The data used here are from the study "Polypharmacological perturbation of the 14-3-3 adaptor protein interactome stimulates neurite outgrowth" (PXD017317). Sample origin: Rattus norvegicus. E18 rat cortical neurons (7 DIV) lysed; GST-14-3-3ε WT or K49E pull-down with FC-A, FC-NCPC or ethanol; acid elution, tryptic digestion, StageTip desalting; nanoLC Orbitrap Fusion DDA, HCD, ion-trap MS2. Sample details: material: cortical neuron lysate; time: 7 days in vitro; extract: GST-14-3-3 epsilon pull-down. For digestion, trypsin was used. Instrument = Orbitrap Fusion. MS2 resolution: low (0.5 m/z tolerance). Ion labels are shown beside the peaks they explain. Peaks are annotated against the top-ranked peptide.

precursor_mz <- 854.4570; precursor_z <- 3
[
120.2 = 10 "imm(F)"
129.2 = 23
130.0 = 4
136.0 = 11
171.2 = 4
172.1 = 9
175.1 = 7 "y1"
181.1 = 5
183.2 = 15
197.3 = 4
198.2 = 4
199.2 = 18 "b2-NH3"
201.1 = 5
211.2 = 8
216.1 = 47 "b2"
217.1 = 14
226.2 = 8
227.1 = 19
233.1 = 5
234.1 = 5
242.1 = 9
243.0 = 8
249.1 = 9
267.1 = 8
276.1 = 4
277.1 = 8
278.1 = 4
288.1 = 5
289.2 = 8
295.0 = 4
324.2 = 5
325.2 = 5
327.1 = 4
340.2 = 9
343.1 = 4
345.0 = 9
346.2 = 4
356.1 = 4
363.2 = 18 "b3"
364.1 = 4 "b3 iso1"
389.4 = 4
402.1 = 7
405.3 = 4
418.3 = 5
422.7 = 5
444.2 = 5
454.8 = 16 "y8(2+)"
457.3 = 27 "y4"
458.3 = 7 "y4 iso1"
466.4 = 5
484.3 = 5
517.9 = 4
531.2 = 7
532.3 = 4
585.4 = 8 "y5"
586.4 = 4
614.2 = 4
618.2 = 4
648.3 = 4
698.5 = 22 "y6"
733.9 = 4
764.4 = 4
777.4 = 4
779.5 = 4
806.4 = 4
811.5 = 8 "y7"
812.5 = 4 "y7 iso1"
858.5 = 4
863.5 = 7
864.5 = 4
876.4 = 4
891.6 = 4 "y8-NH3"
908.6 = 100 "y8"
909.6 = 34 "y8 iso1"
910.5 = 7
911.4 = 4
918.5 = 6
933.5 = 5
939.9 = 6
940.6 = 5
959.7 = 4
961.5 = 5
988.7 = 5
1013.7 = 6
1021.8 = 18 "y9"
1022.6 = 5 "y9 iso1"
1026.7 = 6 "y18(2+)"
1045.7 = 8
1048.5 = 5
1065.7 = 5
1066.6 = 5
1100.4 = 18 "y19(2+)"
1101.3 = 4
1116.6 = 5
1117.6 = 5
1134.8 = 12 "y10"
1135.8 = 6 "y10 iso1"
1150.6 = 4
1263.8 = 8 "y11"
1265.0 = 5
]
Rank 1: TNFFGTQDVC(cam)KELLPIIKPQGR (0.99)
Modifications: carbamidomethylation on C10
Mass error: +0.8 ppm
Backbone bonds with an ion: 12 of 21
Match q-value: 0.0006
Observed mass: 2560.349 Da
Order taken from the database: T1-N2, G5-K11, P19-G21